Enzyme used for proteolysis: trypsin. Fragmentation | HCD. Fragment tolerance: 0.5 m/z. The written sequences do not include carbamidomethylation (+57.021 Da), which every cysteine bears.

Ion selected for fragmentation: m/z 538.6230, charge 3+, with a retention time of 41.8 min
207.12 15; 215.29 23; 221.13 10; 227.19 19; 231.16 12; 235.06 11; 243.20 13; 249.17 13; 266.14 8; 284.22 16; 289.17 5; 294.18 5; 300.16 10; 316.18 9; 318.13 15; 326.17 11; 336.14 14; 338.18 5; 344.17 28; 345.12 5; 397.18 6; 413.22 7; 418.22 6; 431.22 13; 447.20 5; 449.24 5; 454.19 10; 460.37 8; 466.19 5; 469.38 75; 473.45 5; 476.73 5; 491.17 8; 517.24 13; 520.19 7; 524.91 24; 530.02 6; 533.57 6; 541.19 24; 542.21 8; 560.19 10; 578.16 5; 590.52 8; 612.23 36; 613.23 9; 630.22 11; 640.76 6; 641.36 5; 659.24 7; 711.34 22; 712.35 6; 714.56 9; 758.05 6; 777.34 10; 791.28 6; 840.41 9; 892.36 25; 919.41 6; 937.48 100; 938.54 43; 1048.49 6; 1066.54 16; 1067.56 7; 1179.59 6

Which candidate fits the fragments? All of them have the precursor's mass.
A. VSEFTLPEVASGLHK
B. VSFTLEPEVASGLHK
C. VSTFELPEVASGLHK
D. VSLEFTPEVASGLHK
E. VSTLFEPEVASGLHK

B, namely VSFTLEPEVASGLHK. Matches among the b and y ions: 13 for A, 17 for B, 14 for C, 14 for D and 14 for E.

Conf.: 99%
Annotation: y9 (937.48), y9(2+) (469.38), y9 M+1 (938.54), y6 (612.23), y10-H2O(2+) (524.91), y5 (541.19), y7 (711.34), y2 (284.22), y10 (1066.54), y4 (454.19), y6 M+1 (613.23), y13(2+) (714.56), b3-H2O (316.18), y8 (840.41), y11(2+) (590.52), y9-H2O(2+) (460.37), y2-H2O (266.14), y5 M+1 (542.21), b6-H2O (659.24), y10 M+1 (1067.56), y11 (1179.59), y7 M+1 (712.35), y10-H2O (1048.49), y12(2+) (640.76), y9-H2O (919.41), y3 (397.18), y14(2+) (758.05)